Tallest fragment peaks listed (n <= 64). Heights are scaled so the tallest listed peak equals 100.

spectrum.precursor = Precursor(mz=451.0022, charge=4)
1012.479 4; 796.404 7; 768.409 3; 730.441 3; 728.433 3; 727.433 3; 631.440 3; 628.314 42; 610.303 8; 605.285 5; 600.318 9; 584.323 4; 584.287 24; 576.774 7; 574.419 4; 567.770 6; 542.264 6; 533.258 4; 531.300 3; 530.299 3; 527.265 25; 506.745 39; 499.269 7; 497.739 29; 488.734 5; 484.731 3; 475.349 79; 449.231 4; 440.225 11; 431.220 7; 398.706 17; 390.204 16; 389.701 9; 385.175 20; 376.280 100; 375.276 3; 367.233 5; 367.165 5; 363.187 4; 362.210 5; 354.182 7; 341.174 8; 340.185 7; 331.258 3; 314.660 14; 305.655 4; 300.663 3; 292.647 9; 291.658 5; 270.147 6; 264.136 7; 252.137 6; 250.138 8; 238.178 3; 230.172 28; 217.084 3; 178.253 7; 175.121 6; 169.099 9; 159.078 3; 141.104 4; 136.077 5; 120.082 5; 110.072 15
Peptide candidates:
* (+229.16)-C(+57.02)HTPATDASGVVK(+229.16)	0.99
Mods: a TMT 6/10/11-plex tag on the N-terminus, carbamidomethylation on C1 and a TMT 6/10/11-plex tag on K13
Monoisotopic mass: 1799.9606 Da
Precursor error: +10.6 ppm
Intensity explained: 80%
Bond coverage: 12 of 12
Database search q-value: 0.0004
From protein: Sulfite reductase, dissimilatory-type beta subunit (Dhaf_0253, B8G0Q2)
Measured neutral mass: 1799.980 Da
Cleavage: one end was not made by the enzyme
What each peak is:
376.280 → y1
475.349 → y2
628.314 → b3
506.745 → b7++
497.739 → b7-H2O++
230.172 → cleaved tag
527.265 → b2
385.175 → int(PATD)
398.706 → b5++
390.204 → b1
110.072 → imm(H)
314.660 → b3++
440.225 → b6-H2O++
600.318 → a3
169.099 → int(PA)
389.701 → b5-H2O++
610.303 → b3-H2O
264.136 → b2++
354.182 → b4-H2O++
576.774 → b9-H2O++
796.404 → b5
499.269 → a2
252.137 → int(TPA-H2O)
542.264 → b8++
270.147 → int(TPA)
362.210 → a1
605.285 → b10-H2O++
305.655 → b3-H2O++
533.258 → b8-H2O++
141.104 → int(PA-CO)
363.187 → b4++
449.231 → b6++
1012.479 → b7
574.419 → y3
159.078 → int(AS)
631.440 → y4
217.084 → int(TD)
530.299 → y9-NH3++
238.178 → y2++
768.409 → a5

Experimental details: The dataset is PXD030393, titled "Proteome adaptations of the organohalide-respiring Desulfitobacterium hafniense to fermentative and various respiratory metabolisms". This sample is of Desulfitobacterium hafniense DCB-2 origin. Sample conditions: strain: DCB-2; material: cells; extract: OFF-Gel peptide fraction; fraction: 09. The sample was digested using trypsin. Acquisition: HCD on Orbitrap Fusion Lumos.